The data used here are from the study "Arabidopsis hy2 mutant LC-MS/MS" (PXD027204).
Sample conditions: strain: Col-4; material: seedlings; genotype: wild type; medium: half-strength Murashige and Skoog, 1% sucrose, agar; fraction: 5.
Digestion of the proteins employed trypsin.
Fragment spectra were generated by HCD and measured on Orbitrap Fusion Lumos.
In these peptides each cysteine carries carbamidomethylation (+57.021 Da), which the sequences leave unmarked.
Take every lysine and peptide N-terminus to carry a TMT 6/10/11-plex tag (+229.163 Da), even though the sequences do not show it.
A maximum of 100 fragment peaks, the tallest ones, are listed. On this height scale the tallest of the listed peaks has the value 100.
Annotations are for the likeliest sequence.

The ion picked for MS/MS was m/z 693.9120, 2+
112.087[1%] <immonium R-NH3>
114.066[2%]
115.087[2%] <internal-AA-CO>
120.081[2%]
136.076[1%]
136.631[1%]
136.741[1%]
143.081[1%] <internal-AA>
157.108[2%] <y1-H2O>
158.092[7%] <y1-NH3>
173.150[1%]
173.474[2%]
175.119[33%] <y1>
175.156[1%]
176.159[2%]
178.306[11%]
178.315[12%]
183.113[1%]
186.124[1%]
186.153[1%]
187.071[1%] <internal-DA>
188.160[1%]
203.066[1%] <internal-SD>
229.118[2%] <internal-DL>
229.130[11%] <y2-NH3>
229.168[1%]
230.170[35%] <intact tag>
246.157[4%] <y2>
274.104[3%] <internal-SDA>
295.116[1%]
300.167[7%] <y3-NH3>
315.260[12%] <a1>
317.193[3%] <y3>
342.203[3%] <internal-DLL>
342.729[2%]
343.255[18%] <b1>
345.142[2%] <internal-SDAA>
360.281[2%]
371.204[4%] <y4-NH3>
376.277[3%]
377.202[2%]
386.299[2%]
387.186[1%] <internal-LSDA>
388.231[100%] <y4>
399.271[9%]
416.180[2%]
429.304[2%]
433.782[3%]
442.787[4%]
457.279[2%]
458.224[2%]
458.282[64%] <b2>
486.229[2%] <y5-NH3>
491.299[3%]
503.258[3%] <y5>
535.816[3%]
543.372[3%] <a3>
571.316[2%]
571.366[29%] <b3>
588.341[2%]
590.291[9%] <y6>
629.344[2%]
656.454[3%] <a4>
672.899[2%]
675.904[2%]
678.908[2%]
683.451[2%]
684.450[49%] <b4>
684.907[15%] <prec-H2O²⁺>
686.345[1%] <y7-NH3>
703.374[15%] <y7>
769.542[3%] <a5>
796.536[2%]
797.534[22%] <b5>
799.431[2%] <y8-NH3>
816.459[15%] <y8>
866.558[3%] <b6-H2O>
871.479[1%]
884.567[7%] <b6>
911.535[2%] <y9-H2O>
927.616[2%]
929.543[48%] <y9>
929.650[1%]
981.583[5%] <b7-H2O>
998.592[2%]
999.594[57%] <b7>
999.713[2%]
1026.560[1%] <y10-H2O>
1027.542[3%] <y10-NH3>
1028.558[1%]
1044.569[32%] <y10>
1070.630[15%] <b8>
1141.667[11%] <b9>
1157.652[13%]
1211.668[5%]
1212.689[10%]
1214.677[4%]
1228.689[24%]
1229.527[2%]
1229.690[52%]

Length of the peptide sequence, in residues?
11 residues long.

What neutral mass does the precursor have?
Taking the proton mass 1.00728 off the m/z and then multiplying by 2 gives 1385.809 Da.

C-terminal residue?
Arginine, i.e. R.

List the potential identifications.
LDLLLSDAAAR
Conf.: very strong
Next best: none found